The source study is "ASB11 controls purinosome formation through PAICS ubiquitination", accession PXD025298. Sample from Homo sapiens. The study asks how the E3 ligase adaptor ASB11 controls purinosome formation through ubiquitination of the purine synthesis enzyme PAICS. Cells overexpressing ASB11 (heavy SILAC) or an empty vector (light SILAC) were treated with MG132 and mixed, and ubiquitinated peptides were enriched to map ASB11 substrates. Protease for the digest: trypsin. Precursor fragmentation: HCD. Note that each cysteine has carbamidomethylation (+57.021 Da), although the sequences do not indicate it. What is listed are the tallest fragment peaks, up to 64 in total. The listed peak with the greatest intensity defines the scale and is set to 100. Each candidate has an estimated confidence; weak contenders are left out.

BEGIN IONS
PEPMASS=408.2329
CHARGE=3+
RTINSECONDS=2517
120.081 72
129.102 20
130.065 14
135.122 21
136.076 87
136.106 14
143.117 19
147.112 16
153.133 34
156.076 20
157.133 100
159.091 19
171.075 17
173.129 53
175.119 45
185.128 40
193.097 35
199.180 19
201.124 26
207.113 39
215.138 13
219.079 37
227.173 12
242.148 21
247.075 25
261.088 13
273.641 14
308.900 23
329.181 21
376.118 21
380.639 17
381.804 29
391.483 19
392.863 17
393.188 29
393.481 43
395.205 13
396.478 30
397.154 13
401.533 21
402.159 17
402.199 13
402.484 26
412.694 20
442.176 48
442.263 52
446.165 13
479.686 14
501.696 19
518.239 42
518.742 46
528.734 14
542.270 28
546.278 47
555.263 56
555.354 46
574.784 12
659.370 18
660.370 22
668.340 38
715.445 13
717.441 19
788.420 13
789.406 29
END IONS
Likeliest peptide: R[+10.0083]CDIIIISGR[+10.0083]
Probability correct: 99%
Next best: none in contention
Modified residues: a heavy SILAC label on R1 and a heavy SILAC label on R10
Elemental formula: C38[13C]12H91N9[15N]8O15S
Monoisotopic mass: 1221.6767 Da
Intensity explained: 18%
Cleavages seen: 7 of 9
Protein match: Vigilin (HDLBP, Q00341)
Location: 947-956
Protein's organism: Homo sapiens
Measured neutral mass: 1221.677 Da
Annotated peaks: b4+ 555.263, y4+ 442.263, b3+ 442.176, y5+ 555.354, y1+ 185.128, b5+ 668.340, y2+ 242.148, y3+ 329.181